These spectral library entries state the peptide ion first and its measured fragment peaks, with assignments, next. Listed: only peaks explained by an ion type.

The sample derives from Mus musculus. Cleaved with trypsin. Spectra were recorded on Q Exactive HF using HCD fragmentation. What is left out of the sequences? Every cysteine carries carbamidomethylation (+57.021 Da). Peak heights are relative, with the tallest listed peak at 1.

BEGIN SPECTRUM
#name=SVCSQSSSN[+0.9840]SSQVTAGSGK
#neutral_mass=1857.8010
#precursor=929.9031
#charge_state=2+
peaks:
129.102,0.16 y1-H2O
133.043,0.96 Imm-C(cam)
147.113,0.12 y1
159.113,0.44 a2
187.108,0.20 b2
204.135,0.37 y2
216.098,0.13 SQ internal
248.070,0.18 CS internal
291.167,0.12 y3
347.139,0.38 b3
348.185,0.88 y4
358.117,0.18 CSQ-H2O internal
376.128,0.30 CSQ internal
419.228,0.64 y5
520.271,1.00 y6
619.338,0.14 y7
834.441,0.19 y9
921.458,0.18 y10
1036.497,0.37 y11
1123.519,0.18 y12
1297.600,0.67 y14
END SPECTRUM
Probability correct: 0.99

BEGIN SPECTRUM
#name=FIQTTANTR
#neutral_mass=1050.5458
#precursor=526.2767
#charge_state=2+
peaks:
120.080,1.00 Imm-F
155.081,0.01 TA-H2O internal
158.092,0.04 y1-NH3
173.092,0.02 TA internal
175.118,0.14 y1
202.117,0.01 QT-CO internal
212.102,0.07 QT-H2O internal
216.096,0.01 NT internal
230.112,0.05 QT internal
233.164,0.96 a2
242.150,0.03 IQ internal
259.139,0.04 y2-NH3
261.158,0.13 b2
276.164,0.06 y2
373.181,0.06 y3-NH3
387.197,0.18 y7-H2O++
389.217,0.04 b3
390.207,0.14 y3
444.222,0.02 y4-NH3
461.244,0.19 y4
545.270,0.02 y5-NH3
562.293,0.29 y5
663.338,0.60 y6
773.385,0.15 y7-H2O
774.372,0.20 y7-NH3
791.396,0.86 y7
904.480,0.03 y8
END SPECTRUM
Probability correct: 0.99

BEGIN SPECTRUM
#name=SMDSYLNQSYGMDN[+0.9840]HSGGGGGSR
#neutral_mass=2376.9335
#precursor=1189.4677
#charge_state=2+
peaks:
136.075,0.10 Imm-Y
175.119,0.41 y1
219.079,0.09 b2
334.107,0.07 b3
421.132,0.08 b4
547.252,0.09 y7
634.283,0.32 y8
771.346,1.00 y9
868.357,0.09 y10-H2O
886.366,0.51 y10
1001.409,0.10 y11
1172.479,0.08 b10-NH3
1352.516,0.13 y14
1439.551,0.33 y15
1681.661,0.11 y17
END SPECTRUM
Probability correct: 0.99